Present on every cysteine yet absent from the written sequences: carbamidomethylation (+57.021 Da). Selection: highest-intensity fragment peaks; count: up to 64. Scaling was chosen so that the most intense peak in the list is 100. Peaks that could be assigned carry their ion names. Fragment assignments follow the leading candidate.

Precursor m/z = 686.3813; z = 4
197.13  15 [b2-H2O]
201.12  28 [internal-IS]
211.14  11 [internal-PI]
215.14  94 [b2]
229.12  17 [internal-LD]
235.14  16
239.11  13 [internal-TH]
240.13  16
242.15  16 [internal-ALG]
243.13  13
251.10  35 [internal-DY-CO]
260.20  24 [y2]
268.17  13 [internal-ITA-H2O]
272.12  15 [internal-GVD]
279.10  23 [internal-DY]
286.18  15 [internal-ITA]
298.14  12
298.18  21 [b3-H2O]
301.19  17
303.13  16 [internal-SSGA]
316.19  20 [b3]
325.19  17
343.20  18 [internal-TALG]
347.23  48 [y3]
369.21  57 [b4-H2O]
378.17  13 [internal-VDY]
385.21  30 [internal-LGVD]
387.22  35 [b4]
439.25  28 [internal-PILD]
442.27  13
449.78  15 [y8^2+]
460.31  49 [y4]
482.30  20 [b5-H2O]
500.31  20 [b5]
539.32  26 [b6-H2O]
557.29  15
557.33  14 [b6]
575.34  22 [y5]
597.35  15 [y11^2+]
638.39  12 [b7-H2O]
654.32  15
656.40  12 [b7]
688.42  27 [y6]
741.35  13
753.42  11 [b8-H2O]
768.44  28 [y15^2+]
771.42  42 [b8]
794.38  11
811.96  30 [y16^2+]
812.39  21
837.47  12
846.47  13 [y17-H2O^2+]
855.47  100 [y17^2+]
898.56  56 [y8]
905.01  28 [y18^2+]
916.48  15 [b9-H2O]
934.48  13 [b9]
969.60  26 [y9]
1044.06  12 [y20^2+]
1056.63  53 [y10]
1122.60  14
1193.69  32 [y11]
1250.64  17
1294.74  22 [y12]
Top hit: TITALGVDYVSSGALTHSAPILDISLK (0.99)
PTMs: none; Formula: C123H204N30O40; Error: +4.0 ppm; Backbone bonds with an ion: 21 of 26; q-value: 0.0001; Protein match: Probable nicotinate-nucleotide pyrophosphorylase [carboxylating] (nadC, A0AAQ2UAS2); Protein's organism: Roseburia intestinalis; Precursor neutral mass: 2741.496 Da

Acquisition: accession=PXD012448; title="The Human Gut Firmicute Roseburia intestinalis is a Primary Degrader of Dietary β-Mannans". Taxonomy: Roseburia intestinalis L1-82. Conditions of this sample: strain: L1-82; genome: PRJNA30005; medium: YCFA with 0.5% glucose; time: mid-exponential phase. The digesting enzyme was trypsin. Instrument used: Q Exactive. Fragmentation used: HCD.